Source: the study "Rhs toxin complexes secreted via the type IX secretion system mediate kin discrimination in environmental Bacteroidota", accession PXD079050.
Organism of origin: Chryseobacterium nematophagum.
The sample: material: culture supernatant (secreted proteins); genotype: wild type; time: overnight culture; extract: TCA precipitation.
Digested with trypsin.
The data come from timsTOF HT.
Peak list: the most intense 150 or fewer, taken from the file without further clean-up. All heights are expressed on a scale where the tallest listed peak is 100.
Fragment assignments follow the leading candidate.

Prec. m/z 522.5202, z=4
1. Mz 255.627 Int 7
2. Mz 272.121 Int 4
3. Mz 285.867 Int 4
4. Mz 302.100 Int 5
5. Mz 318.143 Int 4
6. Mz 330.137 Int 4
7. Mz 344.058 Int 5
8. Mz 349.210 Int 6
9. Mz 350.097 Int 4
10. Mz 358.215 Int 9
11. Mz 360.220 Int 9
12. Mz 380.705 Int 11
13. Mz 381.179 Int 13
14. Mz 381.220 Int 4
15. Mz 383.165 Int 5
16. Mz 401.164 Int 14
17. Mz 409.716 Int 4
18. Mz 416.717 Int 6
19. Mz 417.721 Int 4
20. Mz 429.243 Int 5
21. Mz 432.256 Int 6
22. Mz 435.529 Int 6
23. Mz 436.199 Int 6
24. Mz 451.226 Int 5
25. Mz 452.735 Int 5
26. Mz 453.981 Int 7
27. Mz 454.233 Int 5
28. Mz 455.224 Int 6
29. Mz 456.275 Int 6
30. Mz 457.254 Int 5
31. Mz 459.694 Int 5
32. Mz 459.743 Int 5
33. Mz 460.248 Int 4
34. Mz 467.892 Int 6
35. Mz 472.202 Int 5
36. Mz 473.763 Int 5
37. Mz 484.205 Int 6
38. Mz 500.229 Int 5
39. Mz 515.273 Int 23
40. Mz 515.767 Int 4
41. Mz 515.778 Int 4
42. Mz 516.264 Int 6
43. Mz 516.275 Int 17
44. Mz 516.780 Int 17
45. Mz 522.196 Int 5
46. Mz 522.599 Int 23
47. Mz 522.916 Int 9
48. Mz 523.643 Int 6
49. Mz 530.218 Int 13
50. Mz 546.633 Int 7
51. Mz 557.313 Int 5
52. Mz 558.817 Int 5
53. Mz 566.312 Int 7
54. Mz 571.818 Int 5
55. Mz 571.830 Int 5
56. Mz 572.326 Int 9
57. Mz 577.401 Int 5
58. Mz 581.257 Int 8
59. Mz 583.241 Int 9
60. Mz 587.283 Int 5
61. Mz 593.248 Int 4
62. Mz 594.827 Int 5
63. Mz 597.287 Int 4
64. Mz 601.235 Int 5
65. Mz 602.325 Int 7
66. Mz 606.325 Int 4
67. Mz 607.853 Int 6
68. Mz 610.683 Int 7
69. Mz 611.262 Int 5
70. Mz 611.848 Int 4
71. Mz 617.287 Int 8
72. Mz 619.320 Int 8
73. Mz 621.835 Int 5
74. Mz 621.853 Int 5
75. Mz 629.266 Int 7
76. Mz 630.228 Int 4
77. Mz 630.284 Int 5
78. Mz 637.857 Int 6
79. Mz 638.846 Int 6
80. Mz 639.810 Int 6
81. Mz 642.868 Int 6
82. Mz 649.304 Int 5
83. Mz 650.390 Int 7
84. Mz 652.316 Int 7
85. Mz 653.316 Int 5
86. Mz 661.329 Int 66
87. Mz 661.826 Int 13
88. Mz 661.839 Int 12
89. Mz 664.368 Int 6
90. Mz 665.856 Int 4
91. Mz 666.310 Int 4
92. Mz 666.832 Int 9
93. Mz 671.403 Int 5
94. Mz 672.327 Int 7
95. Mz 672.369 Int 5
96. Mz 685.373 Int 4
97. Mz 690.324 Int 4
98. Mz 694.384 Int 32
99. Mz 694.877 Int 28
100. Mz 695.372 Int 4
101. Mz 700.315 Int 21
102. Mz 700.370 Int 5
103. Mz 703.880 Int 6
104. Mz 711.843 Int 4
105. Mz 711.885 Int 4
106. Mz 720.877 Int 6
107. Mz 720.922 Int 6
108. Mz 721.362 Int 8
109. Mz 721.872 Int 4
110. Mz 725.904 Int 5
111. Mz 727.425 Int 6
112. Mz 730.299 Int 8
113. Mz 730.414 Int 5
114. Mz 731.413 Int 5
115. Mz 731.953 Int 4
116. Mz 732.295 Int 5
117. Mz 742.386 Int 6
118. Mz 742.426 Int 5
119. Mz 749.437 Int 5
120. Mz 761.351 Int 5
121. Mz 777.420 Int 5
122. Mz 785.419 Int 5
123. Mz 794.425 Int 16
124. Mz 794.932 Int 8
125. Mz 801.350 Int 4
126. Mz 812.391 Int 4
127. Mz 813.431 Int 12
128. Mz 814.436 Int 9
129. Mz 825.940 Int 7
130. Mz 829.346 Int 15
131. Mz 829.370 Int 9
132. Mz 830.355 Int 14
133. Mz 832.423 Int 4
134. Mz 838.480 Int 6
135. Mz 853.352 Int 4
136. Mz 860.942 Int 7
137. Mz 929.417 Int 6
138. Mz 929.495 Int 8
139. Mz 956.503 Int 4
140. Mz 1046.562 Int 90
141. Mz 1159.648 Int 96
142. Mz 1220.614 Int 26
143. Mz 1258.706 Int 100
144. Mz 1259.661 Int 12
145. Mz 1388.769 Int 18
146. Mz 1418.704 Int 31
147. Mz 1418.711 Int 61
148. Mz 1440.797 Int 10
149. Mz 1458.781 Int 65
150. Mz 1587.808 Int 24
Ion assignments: 272.121 (b3); 302.100 (int GDE); 401.164 (b4); 416.717 (y6(2+)); 432.256 (y3); 500.229 (b5); 515.273 (y8-17(2+)); 515.778 (y8-17(2+)+i); 530.218 (int DREE); 571.818 (y9-17(2+)); 611.262 (b6-18); 629.266 (b6); 685.373 (y11-18(2+)); 694.384 (y11(2+)); 700.315 (b7); 700.370 (y5-17); 785.419 (y13-18(2+)); 794.425 (y13(2+)); 794.932 (y13(2+)+i); 829.346 (b8); 830.355 (b8+i); 832.423 (y6); 1046.562 (y8); 1159.648 (y9); 1258.706 (y10); 1440.797 (y12-18); 1458.781 (y12); 1587.808 (y13)
Interpretation: VGDEVEAEVLTLDREERK, very high, 99%
Elemental formula: C87H147N25O34
Share of listed intensity explained: 39%
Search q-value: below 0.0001
Observed mass: 2086.052 Da
Stretches of unproven order: V1-D3, T11-L12, D13-E15, E16-K18